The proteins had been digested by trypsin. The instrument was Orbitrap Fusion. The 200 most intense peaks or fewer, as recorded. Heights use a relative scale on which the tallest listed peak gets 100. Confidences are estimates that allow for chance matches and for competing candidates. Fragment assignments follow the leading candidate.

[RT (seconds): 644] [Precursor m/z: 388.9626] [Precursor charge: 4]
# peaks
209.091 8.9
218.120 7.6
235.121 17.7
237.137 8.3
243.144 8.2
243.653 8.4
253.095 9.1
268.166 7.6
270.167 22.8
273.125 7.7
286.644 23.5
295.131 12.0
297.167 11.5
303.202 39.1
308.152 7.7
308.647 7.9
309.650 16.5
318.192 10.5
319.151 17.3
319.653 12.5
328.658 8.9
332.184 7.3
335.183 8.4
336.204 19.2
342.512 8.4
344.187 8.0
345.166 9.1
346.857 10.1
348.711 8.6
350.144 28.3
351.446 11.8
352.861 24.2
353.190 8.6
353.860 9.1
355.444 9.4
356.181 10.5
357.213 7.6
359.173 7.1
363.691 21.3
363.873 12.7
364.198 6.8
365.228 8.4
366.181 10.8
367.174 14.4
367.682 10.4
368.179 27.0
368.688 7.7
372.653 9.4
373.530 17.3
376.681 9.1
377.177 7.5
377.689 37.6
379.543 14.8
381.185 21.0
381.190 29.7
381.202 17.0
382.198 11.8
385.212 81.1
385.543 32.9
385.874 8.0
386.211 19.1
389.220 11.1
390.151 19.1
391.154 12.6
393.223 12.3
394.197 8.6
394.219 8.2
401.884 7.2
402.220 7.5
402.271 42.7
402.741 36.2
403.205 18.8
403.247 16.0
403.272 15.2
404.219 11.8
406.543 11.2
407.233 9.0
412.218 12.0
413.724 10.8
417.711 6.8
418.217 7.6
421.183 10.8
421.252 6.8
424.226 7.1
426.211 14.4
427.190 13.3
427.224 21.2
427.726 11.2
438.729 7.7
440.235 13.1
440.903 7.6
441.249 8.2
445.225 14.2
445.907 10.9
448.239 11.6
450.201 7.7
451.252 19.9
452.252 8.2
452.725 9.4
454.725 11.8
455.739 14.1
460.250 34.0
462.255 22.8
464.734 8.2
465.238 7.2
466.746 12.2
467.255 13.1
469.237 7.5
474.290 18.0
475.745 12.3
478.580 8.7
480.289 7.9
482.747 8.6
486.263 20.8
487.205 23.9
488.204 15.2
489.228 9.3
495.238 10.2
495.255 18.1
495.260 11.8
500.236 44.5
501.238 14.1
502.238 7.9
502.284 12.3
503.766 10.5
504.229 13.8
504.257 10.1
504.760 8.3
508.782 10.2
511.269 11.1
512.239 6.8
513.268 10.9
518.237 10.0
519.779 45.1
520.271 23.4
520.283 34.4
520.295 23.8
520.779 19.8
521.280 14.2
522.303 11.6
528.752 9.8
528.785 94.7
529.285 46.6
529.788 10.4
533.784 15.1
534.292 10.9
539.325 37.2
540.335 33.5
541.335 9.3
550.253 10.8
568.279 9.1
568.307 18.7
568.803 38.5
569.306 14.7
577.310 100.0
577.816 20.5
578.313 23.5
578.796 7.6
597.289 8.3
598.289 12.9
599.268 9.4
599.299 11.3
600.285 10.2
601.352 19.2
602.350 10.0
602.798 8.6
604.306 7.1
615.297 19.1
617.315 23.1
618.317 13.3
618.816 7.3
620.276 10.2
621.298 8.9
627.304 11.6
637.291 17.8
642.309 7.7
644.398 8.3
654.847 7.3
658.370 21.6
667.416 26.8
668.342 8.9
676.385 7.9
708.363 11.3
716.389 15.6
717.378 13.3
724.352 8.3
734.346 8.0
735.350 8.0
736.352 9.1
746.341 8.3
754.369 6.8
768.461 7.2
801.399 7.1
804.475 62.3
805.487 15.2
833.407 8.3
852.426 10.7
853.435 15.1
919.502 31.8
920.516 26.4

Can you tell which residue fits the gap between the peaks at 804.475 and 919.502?
A difference of 115.027 is observed; it matches aspartate (D), residue mass 115.027.

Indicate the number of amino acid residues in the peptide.
The peptide is 14 residues long.

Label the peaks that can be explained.
270.167 = y5++, 303.202 = y3, 350.144 = int(PHD), 352.861 = y9+++, 365.228 = int(KHV), 366.181 = b7-H2O++, 381.185 = int(DHK), 382.198 = b4-H2O, 385.212 = y10+++, 385.543 = y10+++ 13C, 385.874 = y10+++ 13C2, 390.151 = int(HDH), 393.223 = int(HVVG), 402.271 = y4, 402.741 = y7++, 451.252 = y8-H2O++, 460.250 = y8++, 502.284 = int(HKHV), 519.779 = y9-H2O++, 520.271 = y9-NH3++, 520.283 = y9-H2O++ 13C, 522.303 = y5-NH3, 528.785 = y9++, 529.285 = y9++ 13C, 529.788 = y9++ 13C2, 539.325 = y5, 568.307 = y10-H2O++, 568.803 = y10-NH3++, 569.306 = y10-NH3++ 13C, 577.310 = y10++, 577.816 = y10++ 13C, 578.313 = y10++ 13C2, 604.306 = y11-NH3++, 615.297 = int(PHDHK), 617.315 = b11-NH3++, 654.847 = y12-NH3++, 667.416 = y6, 804.475 = y7, 919.502 = y8

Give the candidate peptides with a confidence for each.
NITAPHDHKHVVGK
Match probability: 0.99
Alternative assignments: n/a